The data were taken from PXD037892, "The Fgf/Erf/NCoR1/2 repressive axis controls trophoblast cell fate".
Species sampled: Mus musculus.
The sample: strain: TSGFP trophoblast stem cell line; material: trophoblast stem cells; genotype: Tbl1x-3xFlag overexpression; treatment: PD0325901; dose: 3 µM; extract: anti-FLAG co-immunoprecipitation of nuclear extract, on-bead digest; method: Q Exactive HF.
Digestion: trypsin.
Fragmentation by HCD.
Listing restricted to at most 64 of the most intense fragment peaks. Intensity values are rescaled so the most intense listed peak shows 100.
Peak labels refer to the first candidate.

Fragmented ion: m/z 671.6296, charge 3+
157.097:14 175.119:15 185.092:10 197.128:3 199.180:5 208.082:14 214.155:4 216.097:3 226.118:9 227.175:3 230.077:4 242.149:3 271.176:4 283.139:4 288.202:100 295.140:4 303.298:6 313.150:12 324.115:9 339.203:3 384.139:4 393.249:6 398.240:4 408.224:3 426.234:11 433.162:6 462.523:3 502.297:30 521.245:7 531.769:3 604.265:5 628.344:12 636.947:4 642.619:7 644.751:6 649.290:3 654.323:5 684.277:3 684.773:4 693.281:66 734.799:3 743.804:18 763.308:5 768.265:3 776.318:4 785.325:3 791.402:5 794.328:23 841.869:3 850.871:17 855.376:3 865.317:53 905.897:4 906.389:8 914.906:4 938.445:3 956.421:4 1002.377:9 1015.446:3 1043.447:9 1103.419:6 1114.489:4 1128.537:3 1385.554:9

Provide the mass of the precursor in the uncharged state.
With 1.00728 as the proton mass, (m/z − 1.00728) × 3 = 2011.867 Da.

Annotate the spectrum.
a2+ 157.097
y1+ 175.119
b2+ 185.092
internal QL-CO 214.155
internal PQ 226.118
internal QL 242.149
internal PGQ 283.139
b3-H2O+ 295.140
b3+ 313.150
y2+ 324.115
internal PQL 339.203
a4+ 398.240
b4-H2O+ 408.224
b4+ 426.234
y7++ 433.162
internal PGQTH 521.245
y17+++ 642.619
y11++ 644.751
y12-H2O++ 684.277
y12-NH3++ 684.773
y12++ 693.281
y13-H2O++ 734.799
y13++ 743.804
y6+ 768.265
y14-H2O++ 785.325
y14++ 794.328
y15-H2O++ 841.869
y15++ 850.871
y7+ 865.317
y16-H2O++ 905.897
y16-NH3++ 906.389
y16++ 914.906
y8+ 1002.377
y9+ 1103.419
y12+ 1385.554

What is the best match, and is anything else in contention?
SPQLTTPGQTHPGEEEC(mmts)R
Confidence: secure